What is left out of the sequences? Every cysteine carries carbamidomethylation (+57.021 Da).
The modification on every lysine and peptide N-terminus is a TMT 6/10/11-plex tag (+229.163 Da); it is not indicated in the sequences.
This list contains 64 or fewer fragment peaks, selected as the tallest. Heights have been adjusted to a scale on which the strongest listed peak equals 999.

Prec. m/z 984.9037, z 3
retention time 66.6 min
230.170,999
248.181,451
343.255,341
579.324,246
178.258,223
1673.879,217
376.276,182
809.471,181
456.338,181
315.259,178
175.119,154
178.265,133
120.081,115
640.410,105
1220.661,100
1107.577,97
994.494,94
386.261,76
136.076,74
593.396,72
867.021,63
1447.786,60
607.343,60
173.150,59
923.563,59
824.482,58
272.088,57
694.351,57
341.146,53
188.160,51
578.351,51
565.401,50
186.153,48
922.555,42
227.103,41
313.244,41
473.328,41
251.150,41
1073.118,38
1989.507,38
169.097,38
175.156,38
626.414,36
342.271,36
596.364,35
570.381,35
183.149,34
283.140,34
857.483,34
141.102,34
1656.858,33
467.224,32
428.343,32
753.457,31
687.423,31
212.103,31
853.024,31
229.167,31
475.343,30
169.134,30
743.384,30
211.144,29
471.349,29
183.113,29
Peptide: IIHTDIKPENILLSVNDQYIR
P(correct): 99%
Monoisotopic mass: 2951.6850 Da; Bond coverage: 13 of 20; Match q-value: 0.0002; Observed mass: 2951.689 Da; Residues whose order the peaks leave open: T4-D5, P8-E9, N10-I11, S14-N16, Q18-I20
Fragment annotation: whole tag = 230.170, b1 = 343.255, y4 = 579.324, y14 = 1673.879, b5 = 809.471, b2 = 456.338, a1 = 315.259, y1 = 175.119, b7 2+ = 640.410, y10 = 1220.661, y9 = 1107.577, y8 = 994.494, Imm-Y = 136.076, b3 = 593.396, b11 2+ = 867.021, y12 = 1447.786, b12 2+ = 923.563, y5 = 694.351, PEN internal = 341.146, a3 = 565.401, b6 = 922.555, PE internal = 227.103, IH internal = 251.150, y14-NH3 = 1656.858, IHTD internal = 467.224, a2 = 428.343, b9 2+ = 753.457, TDIK internal = 687.423, IK internal = 471.349

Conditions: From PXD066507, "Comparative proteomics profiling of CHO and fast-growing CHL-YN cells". The analysed material came from Cricetulus griseus. Sample details: tmt channels: CHO-K1-IgG cells, CHL-YN-IgG cells, lung tissue (triplicates); fraction: 12. The peptides result from digestion with trypsin. For these measurements the instrument was Orbitrap Fusion Lumos and fragmentation was done by HCD.